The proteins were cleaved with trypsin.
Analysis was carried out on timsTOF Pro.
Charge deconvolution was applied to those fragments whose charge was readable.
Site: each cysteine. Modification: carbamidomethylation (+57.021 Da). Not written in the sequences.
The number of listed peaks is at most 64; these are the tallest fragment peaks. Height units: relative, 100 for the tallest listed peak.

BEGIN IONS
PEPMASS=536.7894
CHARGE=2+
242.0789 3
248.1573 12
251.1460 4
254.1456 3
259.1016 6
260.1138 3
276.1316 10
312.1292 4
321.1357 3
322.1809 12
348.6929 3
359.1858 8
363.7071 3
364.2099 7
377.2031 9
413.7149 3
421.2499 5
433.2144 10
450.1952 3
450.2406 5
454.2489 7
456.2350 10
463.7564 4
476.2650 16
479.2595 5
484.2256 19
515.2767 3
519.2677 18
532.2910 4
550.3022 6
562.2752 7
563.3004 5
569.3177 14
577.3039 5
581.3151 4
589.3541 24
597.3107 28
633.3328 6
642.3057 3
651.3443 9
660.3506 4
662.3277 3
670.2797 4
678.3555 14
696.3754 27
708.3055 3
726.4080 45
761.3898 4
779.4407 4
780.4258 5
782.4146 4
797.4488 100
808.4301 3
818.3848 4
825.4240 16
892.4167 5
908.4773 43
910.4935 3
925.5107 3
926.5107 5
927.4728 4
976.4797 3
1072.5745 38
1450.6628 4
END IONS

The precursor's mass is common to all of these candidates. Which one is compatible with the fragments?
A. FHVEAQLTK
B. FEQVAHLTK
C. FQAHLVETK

C; FQAHLVETK.

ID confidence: near certain, 99%
Annotation: y_7 at 797.45 | y_6 at 726.41 | y_8-NH3 at 908.48 | p at 1072.57 | b_5 at 597.31 | b_6 at 696.38 | y_5 at 589.35 | b_4 at 484.23 | y_4 at 476.27 | b_7 at 825.42 | a_5 at 569.32 | b_6-H2O at 678.36 | y_2 at 248.16 | b_2 at 276.13 | a_4 at 456.24 | y_3 at 377.20 | y_3-H2O at 359.19 | y_8-H2O^2+ at 454.25 | b_2-NH3 at 259.10 | int QAHL at 450.24 | y_7-NH3 at 780.43 | int HLVE at 479.26 | int AHLV at 421.25 | y_7-H2O at 779.44 | int HL at 251.15 | b_6^2+ at 348.69 | y_6^2+ at 363.71 | y_8 at 925.51